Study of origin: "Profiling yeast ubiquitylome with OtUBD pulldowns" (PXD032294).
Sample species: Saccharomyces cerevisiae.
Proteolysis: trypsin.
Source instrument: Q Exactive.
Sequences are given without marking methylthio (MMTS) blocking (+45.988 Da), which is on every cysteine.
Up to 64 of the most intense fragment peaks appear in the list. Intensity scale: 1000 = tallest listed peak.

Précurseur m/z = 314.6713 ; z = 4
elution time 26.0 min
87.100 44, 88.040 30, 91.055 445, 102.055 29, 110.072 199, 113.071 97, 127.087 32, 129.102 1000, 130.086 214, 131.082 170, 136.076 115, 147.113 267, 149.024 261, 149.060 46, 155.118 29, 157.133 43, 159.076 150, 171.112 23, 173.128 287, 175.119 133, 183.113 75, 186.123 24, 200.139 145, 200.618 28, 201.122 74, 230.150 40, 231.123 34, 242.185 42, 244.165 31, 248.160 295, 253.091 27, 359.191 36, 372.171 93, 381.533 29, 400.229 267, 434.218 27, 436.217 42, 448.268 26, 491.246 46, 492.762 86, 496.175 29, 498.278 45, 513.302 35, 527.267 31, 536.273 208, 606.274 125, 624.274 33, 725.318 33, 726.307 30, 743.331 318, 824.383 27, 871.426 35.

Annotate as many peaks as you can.
147.113 y1+ | 248.160 y2+ | 491.246 y4+ | 606.274 y5+ | 743.331 y6+ | 372.171 y6++ | 871.426 y7+ | 436.217 y7++ | 492.762 y8++ | 536.273 y9++ | 381.533 y10+++ | 129.102 y1-H2O+ | 130.086 y1-NH3+ | 230.150 y2-H2O+ | 359.191 y3-H2O+ | 725.318 y6-H2O+ | 726.307 y6-NH3+ | 527.267 y9-H2O++ | 157.133 a2+ | 244.165 a3+ | 496.175 internal HDNE | 88.040 D immonium | 102.055 E immonium | 110.072 H immonium

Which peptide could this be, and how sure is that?
IASLKHDNETK
Reliability: near certain

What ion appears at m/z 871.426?
That's y7+ at m/z 871.426, in other words the last 7 residues (KHDNETK), charge 1+.